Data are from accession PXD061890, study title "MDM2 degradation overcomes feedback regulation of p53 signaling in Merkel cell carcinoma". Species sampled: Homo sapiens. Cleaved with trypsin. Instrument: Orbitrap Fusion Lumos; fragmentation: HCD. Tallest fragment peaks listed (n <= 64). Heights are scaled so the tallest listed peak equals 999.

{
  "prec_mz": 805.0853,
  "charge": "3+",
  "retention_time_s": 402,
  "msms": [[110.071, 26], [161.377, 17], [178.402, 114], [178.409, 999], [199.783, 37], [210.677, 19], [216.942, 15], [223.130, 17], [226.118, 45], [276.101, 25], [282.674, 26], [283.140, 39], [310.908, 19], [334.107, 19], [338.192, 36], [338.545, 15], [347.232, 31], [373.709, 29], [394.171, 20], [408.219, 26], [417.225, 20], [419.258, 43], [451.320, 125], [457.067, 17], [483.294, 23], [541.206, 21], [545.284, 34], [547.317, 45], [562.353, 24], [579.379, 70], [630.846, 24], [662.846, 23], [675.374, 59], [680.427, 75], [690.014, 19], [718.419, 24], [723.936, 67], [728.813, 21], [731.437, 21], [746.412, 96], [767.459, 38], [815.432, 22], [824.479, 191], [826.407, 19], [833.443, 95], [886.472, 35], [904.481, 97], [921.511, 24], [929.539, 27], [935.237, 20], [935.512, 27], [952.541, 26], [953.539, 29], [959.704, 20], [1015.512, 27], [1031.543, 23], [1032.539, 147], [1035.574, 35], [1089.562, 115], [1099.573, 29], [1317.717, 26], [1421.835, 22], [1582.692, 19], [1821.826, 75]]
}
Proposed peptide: [TMTpro]-NQQASAQGPQM[Oxidation]QGSTQK[TMTpro]
Reliability: almost certain
Molecular formula: C86[13C]14H167N27[15N]4O35S
Calculated mass: 2412.2313 Da
Error: +1.2 ppm
Bond coverage: 15 of 16
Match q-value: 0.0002
Neutral mass: 2412.234 Da
Order not shown by the fragments: P9-Q10
Fragment annotation: {"283.140": "int. QGP", "419.258": "b1", "451.320": "y1", "547.317": "b2", "562.353": "y2-NH3", "579.379": "y2", "630.846": "y9-CH4SO²⁺", "662.846": "y9²⁺", "675.374": "b3", "680.427": "y3", "718.419": "a4", "746.412": "b4", "767.459": "y4", "815.432": "b5-H2O", "824.479": "y5", "833.443": "b5", "886.472": "b6-H2O", "904.481": "b6", "935.512": "y6-NH3", "952.541": "y6", "953.539": "y6 iso1", "1015.512": "b7-NH3", "1032.539": "b7", "1035.574": "y7-CH4SO", "1089.562": "b8", "1099.573": "y7", "1317.717": "y10-CH4SO"}